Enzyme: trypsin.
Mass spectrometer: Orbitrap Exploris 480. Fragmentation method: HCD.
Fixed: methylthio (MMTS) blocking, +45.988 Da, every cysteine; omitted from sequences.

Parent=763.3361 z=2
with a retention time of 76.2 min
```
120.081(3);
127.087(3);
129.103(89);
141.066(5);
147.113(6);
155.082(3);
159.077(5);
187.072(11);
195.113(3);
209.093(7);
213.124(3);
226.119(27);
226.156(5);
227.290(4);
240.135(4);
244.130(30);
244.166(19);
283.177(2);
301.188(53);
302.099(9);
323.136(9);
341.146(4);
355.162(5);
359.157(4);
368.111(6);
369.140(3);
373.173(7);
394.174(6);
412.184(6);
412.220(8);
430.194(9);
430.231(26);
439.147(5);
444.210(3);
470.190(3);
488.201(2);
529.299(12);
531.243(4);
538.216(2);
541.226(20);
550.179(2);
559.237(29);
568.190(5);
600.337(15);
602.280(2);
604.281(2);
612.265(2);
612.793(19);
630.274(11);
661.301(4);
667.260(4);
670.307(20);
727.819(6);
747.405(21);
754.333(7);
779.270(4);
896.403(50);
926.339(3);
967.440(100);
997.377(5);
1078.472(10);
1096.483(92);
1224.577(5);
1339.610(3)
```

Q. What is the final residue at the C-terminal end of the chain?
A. It is lysine (K).

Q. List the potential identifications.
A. ADDKEACFAVEGPK
Conf.: 99%
Other possibilities: none

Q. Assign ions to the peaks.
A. {"120.08": "imm(F)", "127.09": "internal-GP-CO", "129.10": "y1-H2O", "147.11": "y1", "155.08": "internal-GP", "159.08": "a2", "187.07": "b2", "226.16": "y2-H2O", "244.13": "internal-DK", "244.17": "y2", "283.18": "y3-H2O", "301.19": "y3", "302.10": "b3", "355.16": "internal-DKE-H2O", "359.16": "internal-DDK", "368.11": "internal-ACF", "373.17": "internal-DKE", "412.18": "b4-H2O", "412.22": "y4-H2O", "430.19": "b4", "430.23": "y4", "439.15": "internal-ACFA", "444.21": "internal-DKEA", "488.20": "internal-DDKE", "529.30": "y5", "531.24": "a5", "541.23": "b5-H2O", "559.24": "b5", "600.34": "y6", "602.28": "a6", "604.28": "y11-NH3^2", "612.27": "b6-H2O", "612.79": "y11^2", "630.27": "b6", "661.30": "y12-H2O^2", "670.31": "y12^2", "727.82": "y13^2", "747.41": "y7", "754.33": "precursor-H2O^2", "779.27": "b7", "896.40": "y8", "926.34": "b8", "967.44": "y9", "997.38": "b9", "1078.47": "y10-H2O", "1096.48": "y10", "1224.58": "y11", "1339.61": "y12"}

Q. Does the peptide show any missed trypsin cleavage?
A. Yes; the enzyme missed 1, after K4.

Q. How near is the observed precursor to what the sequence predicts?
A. By calculation the m/z is 763.3367, which means an error of -0.8 ppm.

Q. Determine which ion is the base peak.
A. m/z 967.440 is due to y9, that is, the last 9 residues (ACFAVEGPK), charge 1+.